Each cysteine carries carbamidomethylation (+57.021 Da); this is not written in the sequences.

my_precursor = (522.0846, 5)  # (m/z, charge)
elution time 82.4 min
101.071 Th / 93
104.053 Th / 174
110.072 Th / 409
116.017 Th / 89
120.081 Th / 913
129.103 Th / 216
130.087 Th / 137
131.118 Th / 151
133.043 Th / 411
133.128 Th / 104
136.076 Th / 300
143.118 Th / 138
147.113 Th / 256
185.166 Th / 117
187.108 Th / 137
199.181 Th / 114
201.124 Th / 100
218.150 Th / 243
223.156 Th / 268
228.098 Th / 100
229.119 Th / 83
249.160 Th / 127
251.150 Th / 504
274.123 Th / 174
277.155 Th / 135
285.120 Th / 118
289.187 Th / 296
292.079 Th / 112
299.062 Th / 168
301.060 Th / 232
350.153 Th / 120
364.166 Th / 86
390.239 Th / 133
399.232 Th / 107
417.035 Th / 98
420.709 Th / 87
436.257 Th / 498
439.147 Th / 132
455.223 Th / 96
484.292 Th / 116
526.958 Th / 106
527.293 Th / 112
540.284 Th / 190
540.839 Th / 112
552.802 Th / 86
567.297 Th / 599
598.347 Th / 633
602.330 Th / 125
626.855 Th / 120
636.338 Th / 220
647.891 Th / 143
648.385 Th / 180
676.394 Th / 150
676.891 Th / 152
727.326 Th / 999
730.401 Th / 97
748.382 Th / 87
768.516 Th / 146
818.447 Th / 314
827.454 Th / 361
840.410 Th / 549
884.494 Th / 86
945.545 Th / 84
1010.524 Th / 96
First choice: HLFKDKVVLDVGSGTGILCMFAAK
P(correct): 0.99
PTMs: only the fixed ones
Formula: C118H192N30O32S2
Theoretical neutral mass: 2605.3760 Da
Precursor mass error: +4.1 ppm
Observed mass: 2605.387 Da
Annotation:
104.053  M immonium
110.072  H immonium
120.081  F immonium
129.103  y1-H2O
130.087  y1-NH3
133.043  C(cam) immonium
147.113  y1
201.124  y2-NH3
218.150  y2
223.156  a2
229.119  internal-LD
251.150  b2
274.123  internal-LC
289.187  y3
292.079  internal-CM
350.153  internal-MFA
364.166  y6^2
399.232  b10^3
420.709  y7^2
436.257  y4
439.147  internal-CMF
484.292  b8^2
540.839  b9^2
567.297  y5
598.347  b10^2
676.394  b12^2
676.891  b12^2 isotope
727.326  y6
818.447  b16-H2O^2
827.454  b16^2
840.410  y7
1010.524  y9

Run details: Sample species: Homo sapiens. The sample: extract: whole proteome; method: triplex SILAC (light/medium/heavy), basic reversed-phase fractionation, Q Exactive; silac mix: light DMSO, medium lenalidomide 1 uM, heavy lenalidomide 10 uM; fraction: 11. Protease: trypsin. Fragmentation type: HCD.